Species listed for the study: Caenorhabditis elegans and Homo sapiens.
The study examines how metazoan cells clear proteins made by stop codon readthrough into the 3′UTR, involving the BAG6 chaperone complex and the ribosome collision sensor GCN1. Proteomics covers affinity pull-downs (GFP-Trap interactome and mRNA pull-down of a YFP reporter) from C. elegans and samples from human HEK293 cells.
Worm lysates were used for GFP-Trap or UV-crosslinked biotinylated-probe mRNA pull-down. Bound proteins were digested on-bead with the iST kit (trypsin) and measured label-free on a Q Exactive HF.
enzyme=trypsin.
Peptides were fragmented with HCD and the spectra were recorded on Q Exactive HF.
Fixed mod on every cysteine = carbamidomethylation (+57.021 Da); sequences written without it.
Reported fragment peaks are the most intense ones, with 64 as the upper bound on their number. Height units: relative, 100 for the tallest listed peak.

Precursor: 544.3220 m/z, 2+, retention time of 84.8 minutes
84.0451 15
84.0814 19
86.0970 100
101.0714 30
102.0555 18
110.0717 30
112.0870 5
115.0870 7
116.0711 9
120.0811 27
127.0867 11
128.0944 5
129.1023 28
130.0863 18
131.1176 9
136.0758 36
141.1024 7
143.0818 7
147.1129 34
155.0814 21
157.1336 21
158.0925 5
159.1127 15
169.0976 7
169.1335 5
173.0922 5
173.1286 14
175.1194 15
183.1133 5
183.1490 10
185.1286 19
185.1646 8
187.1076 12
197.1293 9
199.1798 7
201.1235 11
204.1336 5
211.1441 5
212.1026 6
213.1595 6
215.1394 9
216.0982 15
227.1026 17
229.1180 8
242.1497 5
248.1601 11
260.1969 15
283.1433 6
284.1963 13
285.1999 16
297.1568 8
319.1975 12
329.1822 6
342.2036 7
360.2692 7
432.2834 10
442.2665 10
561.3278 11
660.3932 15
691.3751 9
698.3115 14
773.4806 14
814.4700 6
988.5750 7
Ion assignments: 147.1129 = y1 +K, 248.1601 = y2 +T, 319.1975 = y3 +A, 432.2834 = y4 +L, 561.3278 = y5 +E, 660.3932 = y6 +V, 773.4806 = y7 +L, 988.5750 = y9 +SQ, 187.1076 = b2 +VS, 129.1023 = y1-H2O, 130.0863 = y1-NH3, 442.2665 = y8-H2O^2+, 169.0976 = b2-H2O, 297.1568 = b3-H2O, 159.1127 = a2, 329.1822 = internal-SQL, 342.2036 = internal-LVE, 84.0451 = immonium E-H2O, 84.0814 = immonium K-NH3, 86.0970 = immonium L/I, 101.0714 = immonium Q, 102.0555 = immonium E
Suggested sequence: VSQLVELATK
Match probability: 0.99
Formula: C48H86N12O16 | Theoretical neutral mass: 1086.6285 Da | Error: +0.9 ppm | Intensity explained: 46% | Backbone bonds with an ion: 9 of 9 | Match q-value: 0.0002 | Protein match: Trimethylguanosine synthase (tgs-1, Q94013) | Position in protein: 519-528 | Order not shown by the fragments: none